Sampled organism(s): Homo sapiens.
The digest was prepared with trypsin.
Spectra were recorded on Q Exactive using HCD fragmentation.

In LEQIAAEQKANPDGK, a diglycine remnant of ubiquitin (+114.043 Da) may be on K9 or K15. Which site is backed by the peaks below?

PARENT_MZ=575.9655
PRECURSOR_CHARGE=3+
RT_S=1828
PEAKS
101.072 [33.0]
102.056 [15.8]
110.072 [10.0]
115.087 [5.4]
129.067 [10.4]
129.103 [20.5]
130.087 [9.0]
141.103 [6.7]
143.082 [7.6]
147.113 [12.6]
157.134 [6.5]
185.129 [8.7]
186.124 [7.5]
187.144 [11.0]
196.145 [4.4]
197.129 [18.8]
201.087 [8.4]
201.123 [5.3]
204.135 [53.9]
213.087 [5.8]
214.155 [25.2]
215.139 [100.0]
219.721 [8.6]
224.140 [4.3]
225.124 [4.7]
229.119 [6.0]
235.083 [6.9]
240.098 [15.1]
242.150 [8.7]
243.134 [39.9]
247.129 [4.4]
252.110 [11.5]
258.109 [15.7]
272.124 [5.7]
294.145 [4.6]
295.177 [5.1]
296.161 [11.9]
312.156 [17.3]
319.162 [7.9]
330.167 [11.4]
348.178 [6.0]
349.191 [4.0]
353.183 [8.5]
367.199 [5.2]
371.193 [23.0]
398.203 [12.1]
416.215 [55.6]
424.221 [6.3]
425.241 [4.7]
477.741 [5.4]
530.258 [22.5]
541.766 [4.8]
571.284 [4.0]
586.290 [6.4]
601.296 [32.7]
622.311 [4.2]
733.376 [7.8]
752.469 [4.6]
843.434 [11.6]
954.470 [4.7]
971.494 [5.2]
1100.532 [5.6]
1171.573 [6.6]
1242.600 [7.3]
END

There is a fit between y2 at 204.135, y4 at 416.215 and y6 at 601.296 and K9, and none between y2 at 204.135, y4 at 416.215 and y6 at 601.296 and K15. The position is K9, as in LEQIAAEQK[GG]ANPDGK.

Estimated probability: 0.99
Fragment assignments: Imm-Q at 101.072, Imm-E at 102.056, internal AA-CO at 115.087, y1-H2O at 129.103, y1-NH3 at 130.087, internal AA at 143.082, y1 at 147.113, internal IA-CO at 157.134, internal IA at 185.129, y2-H2O at 186.124, internal AE at 201.087, y2 at 204.135, internal PD at 213.087, internal QI-CO at 214.155, a2 at 215.139, b2-H2O at 225.124, internal EQ-H2O at 240.098, internal QI at 242.150, b2 at 243.134, internal EQ at 258.109, internal AAE at 272.124, y3 at 319.162, b3-H2O at 353.183, b3 at 371.193, y4-H2O at 398.203, y4 at 416.215, y8-NH3^2+ at 477.741, y5 at 530.258, y9-H2O^2+ at 541.766, internal AEQK[GG] at 571.284, y10^2+ at 586.290, y6 at 601.296, y13-H2O^2+ at 733.376, y7 at 843.434, y8-NH3 at 954.470, y8 at 971.494, y9 at 1100.532, y10 at 1171.573, y11 at 1242.600